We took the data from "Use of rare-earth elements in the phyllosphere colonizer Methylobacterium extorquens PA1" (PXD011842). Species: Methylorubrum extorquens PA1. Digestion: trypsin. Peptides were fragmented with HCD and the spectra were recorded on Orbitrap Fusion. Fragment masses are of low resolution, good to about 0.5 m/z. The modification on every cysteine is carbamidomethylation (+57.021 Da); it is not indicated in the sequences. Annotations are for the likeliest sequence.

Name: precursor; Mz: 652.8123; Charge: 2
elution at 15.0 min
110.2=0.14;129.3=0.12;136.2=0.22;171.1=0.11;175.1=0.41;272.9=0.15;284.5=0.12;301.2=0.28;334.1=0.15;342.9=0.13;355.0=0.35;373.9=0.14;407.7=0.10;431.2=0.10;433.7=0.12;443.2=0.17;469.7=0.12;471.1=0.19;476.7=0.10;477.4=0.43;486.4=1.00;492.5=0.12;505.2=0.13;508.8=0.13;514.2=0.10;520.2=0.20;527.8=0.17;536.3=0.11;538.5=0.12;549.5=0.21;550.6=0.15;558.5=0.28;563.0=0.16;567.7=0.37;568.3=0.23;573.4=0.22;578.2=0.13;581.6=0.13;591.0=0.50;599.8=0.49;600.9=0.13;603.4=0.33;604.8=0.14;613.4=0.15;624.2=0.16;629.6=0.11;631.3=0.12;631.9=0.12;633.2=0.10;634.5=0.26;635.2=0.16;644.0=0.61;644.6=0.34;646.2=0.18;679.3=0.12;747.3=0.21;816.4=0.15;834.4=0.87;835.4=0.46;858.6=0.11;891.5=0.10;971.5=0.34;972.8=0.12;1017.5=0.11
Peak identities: 110.2 -> immonium H, 136.2 -> immonium Y, 171.1 -> b(2), 175.1 -> y(1), 334.1 -> b(3), 443.2 -> a(4), 471.1 -> b(4), 486.4 -> y(8)^2+, 567.7 -> y(9)^2+, 603.4 -> y(10)^2+, 633.2 -> y(5), 644.0 -> p-H2O^2+, 644.6 -> p-NH3^2+, 747.3 -> y(6), 816.4 -> y(7)-H2O, 834.4 -> y(7), 835.4 -> y(7) isotope, 971.5 -> y(8), 1017.5 -> b(9)
Ranking: {"VAYHSNCNALR": "99%"}
Chemical formula: C54H85N19O17S | Theoretical neutral mass: 1303.6092 Da | Precursor error: +0.7 ppm | Matched intensity: 44% | Bonds covered: 8 of 10 | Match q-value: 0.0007 | Neutral mass: 1303.610 Da | Residues the ladder does not order: C7-A9